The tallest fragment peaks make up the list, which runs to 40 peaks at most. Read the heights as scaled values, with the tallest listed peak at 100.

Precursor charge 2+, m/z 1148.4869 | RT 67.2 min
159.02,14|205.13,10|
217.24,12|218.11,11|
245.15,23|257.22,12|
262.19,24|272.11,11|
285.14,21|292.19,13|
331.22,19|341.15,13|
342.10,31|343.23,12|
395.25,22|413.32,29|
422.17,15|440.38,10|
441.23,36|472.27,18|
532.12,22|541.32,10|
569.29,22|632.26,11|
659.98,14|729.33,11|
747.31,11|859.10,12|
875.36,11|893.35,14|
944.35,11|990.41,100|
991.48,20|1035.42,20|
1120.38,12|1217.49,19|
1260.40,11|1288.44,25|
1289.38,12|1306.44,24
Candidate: HFQSC[+57.0215]SQC[+57.0215]LSAPPFVQC[+57.0215]GW, 99%
Elemental formula: C100H142N28O29S3 | Calculated mass: 2294.9660 Da | Intensity explained: 62% | Bond coverage: 10 of 18 | From protein: Hepatocyte growth factor receptor (MET, P08581) | Protein's organism: Homo sapiens | Precursor neutral mass: 2294.959 Da | Peptide ends: one end was not made by the enzyme | Order not fixed by the main ion series: H1-F2, S4-S6, L9-A11, P13-Q16
Explained peaks:
* 205.13 = y1+
* 262.19 = y2+
* 422.17 = y3+
* 893.35 = y7+
* 990.41 = y8+
* 285.14 = b2+
* 413.32 = b3+
* 747.31 = b6+
* 875.36 = b7+
* 1035.42 = b8+
* 1306.44 = b11+
* 532.12 = y4-H2O+
* 395.25 = b3-H2O+
* 729.33 = b6-H2O+
* 1217.49 = b10-H2O+
* 1288.44 = b11-H2O+
* 257.22 = a2+
* 472.27 = a4+
* 632.26 = a5+ or y5-NH3+
* 159.02 = imm(W)
* 991.48 = y8+ 13C
* 1289.38 = b11-H2O+ 13C

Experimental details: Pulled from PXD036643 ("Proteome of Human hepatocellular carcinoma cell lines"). The sample derives from Homo sapiens. Proteomic profiling of nine commonly used hepatocellular carcinoma cell lines, with each cell line's digest fractionated by high-pH reversed-phase chromatography into six fractions and analysed by data-dependent LC-MS/MS. The aim is a proteome overview of the cell lines and a spectral library for DIA quantification. The runs here are the six fractions of one replicate of the HCCLM3 cell line. Experimental condition: run type: fraction series; strain: HCCLM3; material: cultured cells; health: hepatocellular carcinoma; medium: DMEM with 10% fetal bovine serum; extract: whole-cell lysate tryptic peptides, high-pH reversed-phase fractionated; fraction: 6. The digesting enzyme was trypsin. Tandem mass spectra were obtained on Q Exactive HF by means of HCD fragmentation. MS2 resolution: low (0.5 m/z tolerance).